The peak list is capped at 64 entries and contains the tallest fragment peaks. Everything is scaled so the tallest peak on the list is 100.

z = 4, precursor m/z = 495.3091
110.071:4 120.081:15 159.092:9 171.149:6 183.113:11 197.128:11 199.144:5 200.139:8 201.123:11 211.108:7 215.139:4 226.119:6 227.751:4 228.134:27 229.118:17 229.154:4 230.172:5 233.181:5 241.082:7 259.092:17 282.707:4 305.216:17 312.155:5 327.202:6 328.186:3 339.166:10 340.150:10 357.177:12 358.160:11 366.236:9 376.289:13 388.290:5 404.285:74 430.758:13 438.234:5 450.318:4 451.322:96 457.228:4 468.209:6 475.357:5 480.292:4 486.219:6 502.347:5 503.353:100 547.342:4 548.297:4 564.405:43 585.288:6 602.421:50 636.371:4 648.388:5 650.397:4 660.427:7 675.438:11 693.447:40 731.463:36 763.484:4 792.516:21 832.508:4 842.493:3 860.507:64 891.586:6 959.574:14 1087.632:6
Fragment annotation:
ion	m/z
y1 +K(+304.21)	451.322
y2 +L	564.405
y2^2	282.707
y3 +E	693.447
y4 +V	792.516
y5 +V	891.586
b1 +(+304.21)-V	404.285
b2 +V	503.353
b3 +V	602.421
b4 +E	731.463
b5 +E	860.507
b6 +V	959.574
b7 +Q	1087.632
y3-18	675.438
b5-18	842.493
a1	376.289
a2	475.357
a5	832.508
internal VV-28	171.149
internal VV	199.144
internal VQ-28	200.139
internal VE-28	201.123
internal VE-18	211.108
internal VQ	228.134
internal VE	229.118
internal EE-18	241.082
internal EE	259.092
internal VQV	327.202
internal VVE	328.186
internal EVQ-18	339.166
internal VEE-18	340.150
internal EVQ	357.177
internal VEE	358.160
internal VVEE	457.228
internal EEVQ	486.219
tag ion	305.216
Possible peptides:
#1 (+304.21)-VVVEEVQVVELK(+304.21)	very high
PTMs: a TMTpro tag on the N-terminus and a TMTpro tag on K12
Elemental formula: C78[13C]14H158N16[15N]4O26
Calculated mass: 1977.2007 Da
Matched intensity: 82%
Bonds covered: 11 of 11
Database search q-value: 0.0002
Stretches of unproven order: none

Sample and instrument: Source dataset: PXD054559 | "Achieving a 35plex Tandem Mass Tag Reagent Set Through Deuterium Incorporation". The sample originates from Homo sapiens. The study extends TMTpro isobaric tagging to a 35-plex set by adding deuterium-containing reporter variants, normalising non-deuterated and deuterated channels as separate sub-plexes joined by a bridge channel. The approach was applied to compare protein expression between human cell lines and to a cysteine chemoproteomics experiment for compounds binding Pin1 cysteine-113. Recorded for this sample: material: cells. The peptides come from proteins digested with trypsin. Fragmented by HCD.